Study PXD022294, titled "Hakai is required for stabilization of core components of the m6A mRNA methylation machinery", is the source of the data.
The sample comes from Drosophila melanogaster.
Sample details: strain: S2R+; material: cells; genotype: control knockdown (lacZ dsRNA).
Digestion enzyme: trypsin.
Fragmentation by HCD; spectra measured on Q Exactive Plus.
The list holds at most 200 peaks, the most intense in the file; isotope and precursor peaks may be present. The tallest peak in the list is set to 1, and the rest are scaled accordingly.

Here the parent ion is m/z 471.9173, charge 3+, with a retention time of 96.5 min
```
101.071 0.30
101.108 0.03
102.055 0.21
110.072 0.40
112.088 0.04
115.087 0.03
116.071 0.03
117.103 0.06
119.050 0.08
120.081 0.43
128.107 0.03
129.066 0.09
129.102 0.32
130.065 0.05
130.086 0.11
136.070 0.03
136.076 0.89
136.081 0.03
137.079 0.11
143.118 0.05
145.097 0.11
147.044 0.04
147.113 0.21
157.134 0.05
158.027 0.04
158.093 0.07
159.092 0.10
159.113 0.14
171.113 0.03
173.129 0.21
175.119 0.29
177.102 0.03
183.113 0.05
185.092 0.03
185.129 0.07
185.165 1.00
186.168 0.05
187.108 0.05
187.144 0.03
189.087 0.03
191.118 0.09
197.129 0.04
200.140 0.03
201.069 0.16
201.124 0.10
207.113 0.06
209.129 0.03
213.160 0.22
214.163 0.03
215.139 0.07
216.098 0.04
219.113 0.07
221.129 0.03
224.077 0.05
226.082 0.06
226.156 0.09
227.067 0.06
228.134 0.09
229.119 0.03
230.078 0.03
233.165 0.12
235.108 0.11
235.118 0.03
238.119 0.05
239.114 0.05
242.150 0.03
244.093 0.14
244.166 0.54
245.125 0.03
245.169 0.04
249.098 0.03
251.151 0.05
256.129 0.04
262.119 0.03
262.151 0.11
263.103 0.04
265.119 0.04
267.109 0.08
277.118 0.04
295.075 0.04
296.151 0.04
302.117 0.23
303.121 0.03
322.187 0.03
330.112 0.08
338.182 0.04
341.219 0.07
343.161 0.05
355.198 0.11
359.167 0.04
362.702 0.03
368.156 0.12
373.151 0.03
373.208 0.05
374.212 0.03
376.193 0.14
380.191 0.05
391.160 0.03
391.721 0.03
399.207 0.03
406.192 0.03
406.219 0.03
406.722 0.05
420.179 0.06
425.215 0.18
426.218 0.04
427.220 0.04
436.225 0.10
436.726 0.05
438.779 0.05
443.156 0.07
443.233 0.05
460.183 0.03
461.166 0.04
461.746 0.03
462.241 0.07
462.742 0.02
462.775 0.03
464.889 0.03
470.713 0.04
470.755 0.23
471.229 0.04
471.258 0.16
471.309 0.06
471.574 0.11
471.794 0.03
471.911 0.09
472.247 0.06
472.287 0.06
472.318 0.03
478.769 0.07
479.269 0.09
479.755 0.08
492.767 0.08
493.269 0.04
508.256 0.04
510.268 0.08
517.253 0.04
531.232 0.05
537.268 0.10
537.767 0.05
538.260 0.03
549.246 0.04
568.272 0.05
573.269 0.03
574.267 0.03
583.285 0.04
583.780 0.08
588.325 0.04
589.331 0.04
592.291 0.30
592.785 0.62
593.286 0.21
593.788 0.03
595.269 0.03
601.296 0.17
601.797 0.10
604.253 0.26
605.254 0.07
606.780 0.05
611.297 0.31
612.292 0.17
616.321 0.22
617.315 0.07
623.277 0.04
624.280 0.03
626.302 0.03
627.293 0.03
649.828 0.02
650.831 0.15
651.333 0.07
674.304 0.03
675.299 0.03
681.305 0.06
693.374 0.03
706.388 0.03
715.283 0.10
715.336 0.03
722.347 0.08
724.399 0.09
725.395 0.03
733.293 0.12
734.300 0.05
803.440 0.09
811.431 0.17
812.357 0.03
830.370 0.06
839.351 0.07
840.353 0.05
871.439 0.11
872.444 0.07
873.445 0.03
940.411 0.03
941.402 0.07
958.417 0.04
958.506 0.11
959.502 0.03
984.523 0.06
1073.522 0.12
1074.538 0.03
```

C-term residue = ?
Lysine, K.

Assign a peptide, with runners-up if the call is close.
LVQDFSITHEPK [0.99]

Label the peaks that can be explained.
* 101.071 = Imm-Q
* 101.108 = Imm-K
* 102.055 = Imm-E
* 110.072 = Imm-H
* 120.081 = Imm-F
* 129.102 = y1-H2O
* 130.086 = y1-NH3
* 147.113 = y1
* 185.165 = a2
* 186.168 = a2 13C
* 187.108 = y3(2+)
* 213.160 = b2
* 214.163 = b2 13C
* 226.156 = y2-H2O
* 244.166 = y2
* 245.169 = y2 13C
* 341.219 = b3
* 343.161 = int. VQD
* 355.198 = y3-H2O
* 362.702 = y6(2+)
* 368.156 = int. THE
* 373.208 = y3
* 374.212 = y3 13C
* 391.160 = int. QDF
* 406.219 = y7(2+)
* 479.755 = y8(2+)
* 510.268 = y4
* 537.268 = y9(2+)
* 537.767 = y9(2+) 13C
* 592.291 = y10-H2O(2+)
* 592.785 = y10-NH3(2+)
* 593.286 = y10-NH3(2+) 13C
* 593.788 = y10-NH3(2+) 13C2
* 601.296 = y10(2+)
* 601.797 = y10(2+) 13C
* 650.831 = y11(2+)
* 651.333 = y11(2+) 13C
* 706.388 = y6-H2O
* 724.399 = y6
* 811.431 = y7
* 958.506 = y8
* 959.502 = y8 13C
* 1073.522 = y9

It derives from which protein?
Microsomal triacylglycerol transfer protein (Mtp, Q9VIH3), residues 798 to 809.

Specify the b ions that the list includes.
b2 and b3.